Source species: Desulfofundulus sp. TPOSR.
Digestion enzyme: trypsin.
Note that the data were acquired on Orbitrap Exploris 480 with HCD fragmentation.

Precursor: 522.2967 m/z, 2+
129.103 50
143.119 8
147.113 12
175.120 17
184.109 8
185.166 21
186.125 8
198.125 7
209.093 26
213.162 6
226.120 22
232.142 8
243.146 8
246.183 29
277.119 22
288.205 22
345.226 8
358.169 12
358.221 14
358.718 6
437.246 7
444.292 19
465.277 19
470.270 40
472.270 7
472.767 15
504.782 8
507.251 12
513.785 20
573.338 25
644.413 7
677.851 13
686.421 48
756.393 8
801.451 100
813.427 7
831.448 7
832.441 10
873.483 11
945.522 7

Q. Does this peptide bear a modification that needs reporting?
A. No modifications to list.

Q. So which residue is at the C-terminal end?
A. Residue: arginine (R).

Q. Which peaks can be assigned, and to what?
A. 175.120: y1; 232.142: y2; 345.226: y3; 444.292: y4; 573.338: y5; 686.421: y6; 801.451: y7; 465.277: y8++; 243.146: b2; 226.120: b2-NH3; 513.785: p-NH3++; 185.166: int. VI-CO; 213.162: int. VI

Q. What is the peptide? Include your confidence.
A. NKDLEVIGR
Confidence: 99%

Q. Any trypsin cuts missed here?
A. The number of missed sites is 1: after K2.